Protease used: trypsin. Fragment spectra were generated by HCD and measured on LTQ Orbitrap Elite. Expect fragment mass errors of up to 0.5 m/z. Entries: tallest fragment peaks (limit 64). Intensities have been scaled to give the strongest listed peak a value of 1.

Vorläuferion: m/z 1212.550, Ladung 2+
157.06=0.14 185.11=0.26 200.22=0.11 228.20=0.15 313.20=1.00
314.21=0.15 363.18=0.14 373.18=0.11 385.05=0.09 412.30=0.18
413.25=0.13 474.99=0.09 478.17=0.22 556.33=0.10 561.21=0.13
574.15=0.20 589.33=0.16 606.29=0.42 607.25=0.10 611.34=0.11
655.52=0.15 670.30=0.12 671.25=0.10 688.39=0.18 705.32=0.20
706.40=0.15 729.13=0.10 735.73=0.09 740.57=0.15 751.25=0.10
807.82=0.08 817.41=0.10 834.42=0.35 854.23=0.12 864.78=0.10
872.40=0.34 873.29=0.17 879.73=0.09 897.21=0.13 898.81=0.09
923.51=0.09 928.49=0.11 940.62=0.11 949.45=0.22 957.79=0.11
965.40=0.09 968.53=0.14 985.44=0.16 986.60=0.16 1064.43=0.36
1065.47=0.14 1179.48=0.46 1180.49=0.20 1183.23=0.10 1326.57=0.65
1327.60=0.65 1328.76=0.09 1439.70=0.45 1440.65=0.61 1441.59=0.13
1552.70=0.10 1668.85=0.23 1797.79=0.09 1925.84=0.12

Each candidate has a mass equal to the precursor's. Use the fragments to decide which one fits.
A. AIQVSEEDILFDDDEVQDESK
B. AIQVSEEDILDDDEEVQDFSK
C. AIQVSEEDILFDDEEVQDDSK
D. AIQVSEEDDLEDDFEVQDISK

Pick A, AIQVSEEDILFDDDEVQDESK. Counting the matched b and y ions gives 18 for A, 13 for B, 14 for C and 9 for D.

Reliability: very high, 99%
Assignments:
157.06	a2
185.11	b2
313.20	b3
363.18	y3
412.30	b4
478.17	y4
589.33	y5-NH3
606.29	y5
607.25	y5 isotope
611.34	b6-NH3
688.39	y6-NH3
705.32	y6
817.41	y7-NH3
834.42	y7
872.40	b8
873.29	b8 isotope
898.81	y15^2+
949.45	y8
968.53	b9-NH3
985.44	b9
1064.43	y9
1065.47	y9 isotope
1179.48	y10
1180.49	y10 isotope
1326.57	y11
1327.60	y11 isotope
1439.70	y12
1552.70	y13
1925.84	y16